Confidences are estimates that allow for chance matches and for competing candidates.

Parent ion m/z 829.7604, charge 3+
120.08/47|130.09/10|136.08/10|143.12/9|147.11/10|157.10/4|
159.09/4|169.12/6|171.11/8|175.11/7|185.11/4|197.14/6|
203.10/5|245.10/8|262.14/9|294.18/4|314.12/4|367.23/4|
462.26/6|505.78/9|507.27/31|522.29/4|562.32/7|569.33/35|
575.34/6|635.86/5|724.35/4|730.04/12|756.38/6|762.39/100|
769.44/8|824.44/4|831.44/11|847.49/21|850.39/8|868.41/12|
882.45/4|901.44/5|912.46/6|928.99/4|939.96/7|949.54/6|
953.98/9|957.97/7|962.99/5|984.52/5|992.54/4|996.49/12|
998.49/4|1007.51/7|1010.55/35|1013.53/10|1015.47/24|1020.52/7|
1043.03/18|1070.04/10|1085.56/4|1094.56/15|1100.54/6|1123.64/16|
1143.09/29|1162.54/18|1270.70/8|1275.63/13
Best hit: TTPPVLDSDGSFFLYSK(+57.02)LTVDK, leaning, 75%; or something unlisted, doubtful, 25%
Peak identities:
120.08 immonium F
130.09 y1-NH3
136.08 immonium Y
147.11 y1
175.11 a2
203.10 b2
262.14 y2
294.18 internal-PPV
462.26 y4
505.78 y8++
522.29 internal-PPVLD
562.32 y9++
575.34 y5
635.86 y10++
730.04 y19+++
762.39 y20+++
847.49 y7
882.45 y15++
939.96 y16++
992.54 y8-H2O
996.49 y17++
1010.55 y8
1085.56 y19-H2O++
1094.56 y19++
1123.64 y9
1143.09 y20++
1270.70 y10

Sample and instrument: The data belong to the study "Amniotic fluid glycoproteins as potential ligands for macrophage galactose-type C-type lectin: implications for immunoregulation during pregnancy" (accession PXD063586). This one is from Homo sapiens. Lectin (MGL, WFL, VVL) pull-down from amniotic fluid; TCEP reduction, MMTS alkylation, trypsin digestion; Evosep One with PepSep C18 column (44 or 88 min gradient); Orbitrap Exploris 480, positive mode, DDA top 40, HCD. The sample: material: amniotic fluid. Digestion enzyme: trypsin. Note that the instrument was Orbitrap Exploris 480.